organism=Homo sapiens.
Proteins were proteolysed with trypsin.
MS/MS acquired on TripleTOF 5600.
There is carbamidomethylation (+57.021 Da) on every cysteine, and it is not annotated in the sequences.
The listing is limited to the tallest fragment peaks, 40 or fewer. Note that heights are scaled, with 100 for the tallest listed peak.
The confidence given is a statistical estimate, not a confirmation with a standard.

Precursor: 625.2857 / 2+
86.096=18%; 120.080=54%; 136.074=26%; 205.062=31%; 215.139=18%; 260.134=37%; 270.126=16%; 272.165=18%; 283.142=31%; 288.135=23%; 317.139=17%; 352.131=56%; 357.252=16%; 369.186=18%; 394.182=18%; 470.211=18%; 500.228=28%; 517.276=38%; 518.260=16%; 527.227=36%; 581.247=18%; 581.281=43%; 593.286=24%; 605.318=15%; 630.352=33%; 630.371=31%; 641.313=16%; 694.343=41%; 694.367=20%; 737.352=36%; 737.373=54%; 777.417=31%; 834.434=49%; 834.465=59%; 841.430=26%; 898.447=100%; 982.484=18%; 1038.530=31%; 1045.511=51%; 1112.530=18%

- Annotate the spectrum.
  581.281 -> y5, 694.367 -> y6 +L, 841.430 -> y7 +F, 898.447 -> y8 +G, 1045.511 -> y9 +F, 205.062 -> b2 +M[Oxidation]G, 352.131 -> b3 +F, 517.276 -> y5-CH4SO, 288.135 -> b3-CH4SO, 86.096 -> immonium L/I, 120.080 -> immonium F

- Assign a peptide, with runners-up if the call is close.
  M[Oxidation]GFGFLSM[Oxidation]TAR 99%

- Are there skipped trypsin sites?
  No site was missed.

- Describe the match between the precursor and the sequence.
  Error in ppm: -5.0 (calculated m/z 625.2888).

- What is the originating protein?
  Protein lin-28 homolog A (LIN28A, Q9H9Z2), residues 51 to 61.